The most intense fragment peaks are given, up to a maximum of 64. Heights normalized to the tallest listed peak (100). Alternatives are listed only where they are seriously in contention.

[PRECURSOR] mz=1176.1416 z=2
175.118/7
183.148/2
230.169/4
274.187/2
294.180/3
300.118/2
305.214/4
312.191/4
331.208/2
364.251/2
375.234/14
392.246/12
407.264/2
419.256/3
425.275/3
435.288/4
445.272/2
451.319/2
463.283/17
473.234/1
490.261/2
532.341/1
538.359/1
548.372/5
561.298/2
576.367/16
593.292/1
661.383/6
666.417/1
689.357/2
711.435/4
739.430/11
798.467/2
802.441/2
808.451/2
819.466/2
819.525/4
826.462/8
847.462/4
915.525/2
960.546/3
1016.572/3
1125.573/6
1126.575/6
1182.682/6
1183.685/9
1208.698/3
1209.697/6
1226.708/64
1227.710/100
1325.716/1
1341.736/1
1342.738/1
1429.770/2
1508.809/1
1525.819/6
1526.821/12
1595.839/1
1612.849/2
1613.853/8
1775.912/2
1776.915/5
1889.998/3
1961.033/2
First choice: [TMTpro]-SALYSPSDPLTLLQADTVR, 99%
Mods: a TMTpro tag on the N-terminus | Molecular formula: C98[13C]7H172N24[15N]2O34 | Calculated monoisotopic mass: 2350.2705 Da | Error: -0.8 ppm | Bond coverage: 16 of 18 | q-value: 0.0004 | Species: Homo sapiens | Neutral mass: 2350.269 Da | Order not shown by the fragments: P6-S7, P9-L10
Marked peaks:
- y11, 1226.708
- b2, 463.283
- b3, 576.367
- y3, 375.234
- b1, 392.246
- b4, 739.430
- b5, 826.462
- y1, 175.118
- b8 iso1, 1126.575
- b8, 1125.573
- y14, 1525.819
- a3, 548.372
- a2, 435.288
- internal PLT, 312.191
- a4, 711.435
- whole tag, 305.214
- internal PLT-H2O, 294.180
- internal PLTL, 425.275
- y11-H2O, 1208.698
- y9, 1016.572
- y7, 802.441
- a1, 364.251
- y8, 915.525
- y15, 1612.849
- b5-H2O, 808.451
- y2, 274.187
- internal PSD, 300.118
- b2-H2O, 445.272
- y4, 490.261
- a5, 798.467
- y6, 689.357
- y16, 1775.912
- y5, 561.298
- y4-NH3, 473.234
- internal PLTLLQ, 666.417
- internal PLTLL, 538.359
- y12 iso1, 1342.738
- y12, 1341.736

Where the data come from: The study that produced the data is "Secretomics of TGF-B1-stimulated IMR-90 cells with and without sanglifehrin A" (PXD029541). The sample is from Homo sapiens. Sample conditions: strain: IMR-90; material: lung fibroblast culture supernatant (secretome); method: TMT multiplexed, Orbitrap Fusion Lumos; extract: tryptic peptides. Digestion enzyme: trypsin.